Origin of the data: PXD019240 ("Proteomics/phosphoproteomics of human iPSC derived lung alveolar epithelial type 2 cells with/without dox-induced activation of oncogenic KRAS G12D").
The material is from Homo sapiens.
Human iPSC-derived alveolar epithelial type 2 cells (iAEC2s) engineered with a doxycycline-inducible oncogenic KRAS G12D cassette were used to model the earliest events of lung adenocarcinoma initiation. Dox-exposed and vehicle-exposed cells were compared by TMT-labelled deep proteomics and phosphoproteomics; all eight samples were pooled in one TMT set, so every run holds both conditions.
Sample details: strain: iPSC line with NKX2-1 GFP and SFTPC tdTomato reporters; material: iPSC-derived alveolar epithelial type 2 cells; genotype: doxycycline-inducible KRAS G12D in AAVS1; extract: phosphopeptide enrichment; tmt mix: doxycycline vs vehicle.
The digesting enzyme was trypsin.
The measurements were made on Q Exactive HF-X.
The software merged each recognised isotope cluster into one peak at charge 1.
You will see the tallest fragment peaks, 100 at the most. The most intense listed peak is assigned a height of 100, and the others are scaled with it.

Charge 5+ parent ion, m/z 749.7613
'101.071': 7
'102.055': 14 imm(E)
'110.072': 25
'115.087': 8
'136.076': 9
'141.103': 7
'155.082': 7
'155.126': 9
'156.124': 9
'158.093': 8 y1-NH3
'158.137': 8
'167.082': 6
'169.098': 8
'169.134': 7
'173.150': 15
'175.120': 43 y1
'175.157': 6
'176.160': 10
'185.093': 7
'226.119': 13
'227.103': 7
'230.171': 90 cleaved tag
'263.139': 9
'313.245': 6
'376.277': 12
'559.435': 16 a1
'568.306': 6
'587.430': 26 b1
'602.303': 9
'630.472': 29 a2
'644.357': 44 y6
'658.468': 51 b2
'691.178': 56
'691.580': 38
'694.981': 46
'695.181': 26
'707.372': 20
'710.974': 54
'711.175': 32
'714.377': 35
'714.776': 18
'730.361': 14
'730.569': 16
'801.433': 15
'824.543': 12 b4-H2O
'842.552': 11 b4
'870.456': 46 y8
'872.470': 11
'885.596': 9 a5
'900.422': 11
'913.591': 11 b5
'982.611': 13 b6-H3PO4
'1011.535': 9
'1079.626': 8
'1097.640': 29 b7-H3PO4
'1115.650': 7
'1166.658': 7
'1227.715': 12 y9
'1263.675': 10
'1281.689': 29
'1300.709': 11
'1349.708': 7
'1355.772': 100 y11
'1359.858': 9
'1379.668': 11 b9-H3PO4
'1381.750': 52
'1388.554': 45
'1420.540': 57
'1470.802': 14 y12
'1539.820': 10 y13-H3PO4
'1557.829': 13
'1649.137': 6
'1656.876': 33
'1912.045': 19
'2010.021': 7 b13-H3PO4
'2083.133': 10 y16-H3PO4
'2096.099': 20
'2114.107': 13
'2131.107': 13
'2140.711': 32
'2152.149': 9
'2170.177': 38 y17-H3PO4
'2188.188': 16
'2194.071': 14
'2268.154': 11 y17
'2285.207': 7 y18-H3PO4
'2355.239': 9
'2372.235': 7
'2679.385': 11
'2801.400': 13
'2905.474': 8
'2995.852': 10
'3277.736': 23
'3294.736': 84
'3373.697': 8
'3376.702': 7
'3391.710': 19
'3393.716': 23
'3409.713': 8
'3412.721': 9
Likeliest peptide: [+229.1629]-K[+229.1629]APSAS[+79.9663]DS[+79.9663]DSK[+229.1629]ADS[+79.9663]DGAK[+229.1629]PEPVAMAR - 0.45; [+229.1629]-K[+229.1629]APSAS[+79.9663]DS[+79.9663]DS[+79.9663]K[+229.1629]ADSDGAK[+229.1629]PEPVAMAR - 0.45
Source protein: Hepatoma-derived growth factor-related protein 2 (HDGFL2, Q7Z4V5)
Species: Homo sapiens
Observed mass: 3743.770 Da